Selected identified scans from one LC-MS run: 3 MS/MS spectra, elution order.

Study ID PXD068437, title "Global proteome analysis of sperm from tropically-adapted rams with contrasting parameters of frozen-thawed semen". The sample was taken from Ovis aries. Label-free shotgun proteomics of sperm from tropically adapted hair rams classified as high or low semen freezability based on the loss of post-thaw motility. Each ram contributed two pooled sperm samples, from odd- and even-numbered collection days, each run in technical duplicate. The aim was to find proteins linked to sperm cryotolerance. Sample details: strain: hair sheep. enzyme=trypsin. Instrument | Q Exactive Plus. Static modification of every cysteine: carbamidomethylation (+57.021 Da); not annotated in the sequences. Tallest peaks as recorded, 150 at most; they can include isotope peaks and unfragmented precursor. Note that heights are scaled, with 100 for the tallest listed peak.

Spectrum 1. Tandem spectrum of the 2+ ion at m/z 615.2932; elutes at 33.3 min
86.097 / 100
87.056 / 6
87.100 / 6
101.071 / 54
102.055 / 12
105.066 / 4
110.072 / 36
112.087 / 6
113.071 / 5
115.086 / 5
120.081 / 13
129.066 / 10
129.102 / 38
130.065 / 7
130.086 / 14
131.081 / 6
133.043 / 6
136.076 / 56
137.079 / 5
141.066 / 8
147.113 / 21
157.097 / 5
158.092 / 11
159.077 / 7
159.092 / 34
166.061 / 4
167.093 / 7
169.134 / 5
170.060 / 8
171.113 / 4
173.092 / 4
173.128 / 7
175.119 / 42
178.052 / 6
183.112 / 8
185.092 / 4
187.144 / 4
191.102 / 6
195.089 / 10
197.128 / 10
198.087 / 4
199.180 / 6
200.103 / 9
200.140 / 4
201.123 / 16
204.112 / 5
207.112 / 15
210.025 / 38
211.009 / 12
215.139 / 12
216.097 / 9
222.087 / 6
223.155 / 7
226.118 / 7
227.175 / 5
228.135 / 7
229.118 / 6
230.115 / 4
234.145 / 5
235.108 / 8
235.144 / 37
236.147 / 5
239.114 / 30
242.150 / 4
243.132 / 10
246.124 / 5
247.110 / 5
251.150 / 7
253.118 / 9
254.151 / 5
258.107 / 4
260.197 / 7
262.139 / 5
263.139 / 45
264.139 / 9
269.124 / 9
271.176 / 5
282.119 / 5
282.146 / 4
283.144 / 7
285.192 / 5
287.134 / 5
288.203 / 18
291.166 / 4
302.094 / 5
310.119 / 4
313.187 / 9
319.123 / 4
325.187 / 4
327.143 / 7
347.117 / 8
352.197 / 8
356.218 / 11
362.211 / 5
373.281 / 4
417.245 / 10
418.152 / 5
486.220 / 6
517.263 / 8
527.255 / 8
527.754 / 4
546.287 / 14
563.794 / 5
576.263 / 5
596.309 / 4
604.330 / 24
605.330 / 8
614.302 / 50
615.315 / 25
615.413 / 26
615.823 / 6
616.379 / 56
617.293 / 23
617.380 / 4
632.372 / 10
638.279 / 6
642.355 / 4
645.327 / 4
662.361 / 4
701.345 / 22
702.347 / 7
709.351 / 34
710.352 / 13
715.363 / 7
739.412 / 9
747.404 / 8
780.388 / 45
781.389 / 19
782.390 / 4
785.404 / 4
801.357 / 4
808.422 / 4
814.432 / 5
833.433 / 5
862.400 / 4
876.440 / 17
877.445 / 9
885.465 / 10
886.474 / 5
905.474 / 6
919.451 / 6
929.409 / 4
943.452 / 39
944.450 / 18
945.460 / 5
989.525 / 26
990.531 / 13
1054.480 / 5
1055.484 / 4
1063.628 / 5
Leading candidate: ASQYAYEELR (very strong, 99%)
Chemical formula: C54H80N14O19
Observed mass: 1228.572 Da
Matched peaks: y(1) 175.119, y(2) 288.203, y(3) 417.245, y(4) 546.287, y(5) 709.351, y(6) 780.388, y(7) 943.452, b(2) 159.077, b(3) 287.134, y(1)-NH3 158.092, y(2)-NH3 271.176, y(8)-NH3 1054.480, y(8)-H2O^2 527.255, b(2)-H2O 141.066, b(3)-H2O 269.124, a(2) 131.081, imm(L/I) 86.097, imm(Q) 101.071, imm(E) 102.055, imm(R-NH3) 112.087, imm(Y) 136.076, imm(L/I) iso1 87.100, imm(Y) iso1 137.079, y(8)-H2O^2 iso1 527.754, y(5) iso1 710.352, y(6) iso1 781.389, y(6) iso2 782.390, y(7) iso1 944.450, y(7) iso2 945.460, y(8)-NH3 iso1 1055.484
Looks chimeric with: WCAISPPEGSK/2 at m/z 616.29, with y(1) 147.113, y(2) 234.145, y(3) 291.166, b(2) 347.117, b(3) 418.152, y(5) 517.263, y(7) 701.345, y(8) 814.432, y(9) 885.465

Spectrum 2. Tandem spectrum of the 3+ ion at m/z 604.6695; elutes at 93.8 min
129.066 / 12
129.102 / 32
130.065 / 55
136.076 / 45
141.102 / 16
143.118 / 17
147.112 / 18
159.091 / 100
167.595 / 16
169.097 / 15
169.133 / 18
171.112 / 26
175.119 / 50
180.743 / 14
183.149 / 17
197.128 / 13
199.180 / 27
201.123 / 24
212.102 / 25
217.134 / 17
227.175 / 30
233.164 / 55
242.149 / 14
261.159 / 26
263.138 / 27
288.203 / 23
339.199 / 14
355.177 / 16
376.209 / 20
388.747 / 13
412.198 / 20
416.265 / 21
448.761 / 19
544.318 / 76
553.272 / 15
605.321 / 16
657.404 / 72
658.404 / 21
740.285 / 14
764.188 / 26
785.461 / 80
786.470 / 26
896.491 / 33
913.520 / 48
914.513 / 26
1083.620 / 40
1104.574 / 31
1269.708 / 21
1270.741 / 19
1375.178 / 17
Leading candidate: FLNPAWGLQQLQQLR (very strong, 99%)
Chemical formula: C84H130N24O21
Observed mass: 1810.987 Da
Matched peaks: y(1) 175.119, y(2) 288.203, y(3) 416.265, y(4) 544.318, y(5) 657.404, y(6) 785.461, y(7) 913.520, y(9) 1083.620, y(10) 1269.708, b(2) 261.159, y(7)-NH3 896.491, a(2) 233.164, internal PA-CO 141.102, internal GL-CO 143.118, internal PA 169.097, internal GL 171.112, internal NP 212.102, internal LQ 242.149, internal PAW 355.177, internal PAWG 412.198, imm(W) 159.091, y(5) iso1 658.404, y(6) iso1 786.470

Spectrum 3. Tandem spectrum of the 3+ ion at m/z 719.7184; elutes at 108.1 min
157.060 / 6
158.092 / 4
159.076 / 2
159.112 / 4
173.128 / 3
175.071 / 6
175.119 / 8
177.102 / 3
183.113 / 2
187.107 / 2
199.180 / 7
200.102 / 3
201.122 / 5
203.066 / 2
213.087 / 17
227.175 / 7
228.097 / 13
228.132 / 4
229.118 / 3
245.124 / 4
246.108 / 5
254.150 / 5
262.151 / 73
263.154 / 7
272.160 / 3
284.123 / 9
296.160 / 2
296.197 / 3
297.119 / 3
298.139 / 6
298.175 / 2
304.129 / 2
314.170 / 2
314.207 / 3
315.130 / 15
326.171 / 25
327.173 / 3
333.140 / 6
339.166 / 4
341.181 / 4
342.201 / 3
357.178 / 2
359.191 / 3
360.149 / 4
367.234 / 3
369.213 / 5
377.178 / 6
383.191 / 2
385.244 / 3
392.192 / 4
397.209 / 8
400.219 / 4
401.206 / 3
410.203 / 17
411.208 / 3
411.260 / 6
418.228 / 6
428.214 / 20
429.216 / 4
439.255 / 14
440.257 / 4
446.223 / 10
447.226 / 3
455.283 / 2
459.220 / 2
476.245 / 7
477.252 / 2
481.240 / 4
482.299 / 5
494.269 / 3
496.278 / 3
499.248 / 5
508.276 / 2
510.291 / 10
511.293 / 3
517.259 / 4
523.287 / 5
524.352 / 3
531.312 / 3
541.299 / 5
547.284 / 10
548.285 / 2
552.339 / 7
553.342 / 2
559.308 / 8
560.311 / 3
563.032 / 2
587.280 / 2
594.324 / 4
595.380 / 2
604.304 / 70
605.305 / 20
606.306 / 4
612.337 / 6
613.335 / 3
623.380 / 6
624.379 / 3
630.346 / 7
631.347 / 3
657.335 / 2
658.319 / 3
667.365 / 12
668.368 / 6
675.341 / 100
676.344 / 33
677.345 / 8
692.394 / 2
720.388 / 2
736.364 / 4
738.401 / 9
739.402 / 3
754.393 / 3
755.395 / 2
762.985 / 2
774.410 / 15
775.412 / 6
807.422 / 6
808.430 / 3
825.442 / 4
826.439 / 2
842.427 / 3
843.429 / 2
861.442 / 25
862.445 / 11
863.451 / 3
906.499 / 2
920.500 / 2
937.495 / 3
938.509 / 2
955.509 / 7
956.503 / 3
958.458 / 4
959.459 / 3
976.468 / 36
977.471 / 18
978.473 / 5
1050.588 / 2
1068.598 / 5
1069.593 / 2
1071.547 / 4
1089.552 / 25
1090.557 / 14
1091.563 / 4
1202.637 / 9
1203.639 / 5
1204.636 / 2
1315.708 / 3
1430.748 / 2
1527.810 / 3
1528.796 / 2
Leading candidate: SSASLIAPDLLLDSVAGAVDSR (very strong, 99%)
Chemical formula: C92H157N25O34
Observed mass: 2156.133 Da
Matched peaks: y(1) 175.119, y(2) 262.151, y(3) 377.178, y(4) 476.245, y(5) 547.284, y(6) 604.304, y(7) 675.341, y(8) 774.410, y(9) 861.442, y(10) 976.468, y(11) 1089.552, y(12) 1202.637, y(13) 1315.708, y(14) 1430.748, y(15) 1527.810, b(2) 175.071, b(3) 246.108, b(4) 333.140, b(5) 446.223, b(6) 559.308, b(7) 630.346, b(9) 842.427, b(10) 955.509, b(11) 1068.598, y(1)-NH3 158.092, y(2)-NH3 245.124, y(3)-NH3 360.149, y(4)-NH3 459.220, y(6)-NH3 587.280, y(7)-H2O 657.335, y(7)-NH3 658.319, y(10)-H2O 958.458, y(11)-H2O 1071.547, b(2)-H2O 157.060, b(3)-H2O 228.097, b(4)-H2O 315.130, b(5)-H2O 428.214, b(6)-H2O 541.299, b(7)-H2O 612.337, b(10)-H2O 937.495, b(11)-H2O 1050.588, a(5) 418.228, a(6) 531.312, internal SA 159.076, internal SV-CO 159.112, internal SL-CO 173.128, internal SL-H2O 183.113, internal SV 187.107, internal LI-CO 199.180, internal AGA 200.102, internal SL 201.122, internal DS 203.066, internal PD 213.087, internal LI 227.175, internal VAG 228.132, internal DL 229.118, internal ASL-H2O 254.150, internal ASL 272.160, internal APD 284.123, internal SLI-H2O 296.197, internal SLI 314.207, internal PDL 326.171, internal DLL 342.201, internal SASL 359.191, internal ASLI 385.244, internal IAPD 397.209, internal PDLL 439.255, internal DLLL 455.283, internal PDLLL 552.339, internal PDLLLD 667.365, y(2) iso1 263.154, internal PDL iso1 327.173, b(5)-H2O iso1 429.216, internal PDLL iso1 440.257, b(5) iso1 447.226, y(4) iso1 477.252, y(5) iso1 548.285, internal PDLLL iso1 553.342, b(6) iso1 560.311, y(6) iso1 605.305, y(6) iso2 606.306, b(7)-H2O iso1 613.335, b(7) iso1 631.347, internal PDLLLD iso1 668.368, y(7) iso1 676.344, y(7) iso2 677.345, y(8) iso1 775.412, b(9) iso1 843.429, y(9) iso1 862.445, y(9) iso2 863.451, y(10)-H2O iso1 959.459, y(10) iso1 977.471, y(10) iso2 978.473, b(11) iso1 1069.593, y(11) iso1 1090.557, y(11) iso2 1091.563, y(12) iso1 1203.639, y(12) iso2 1204.636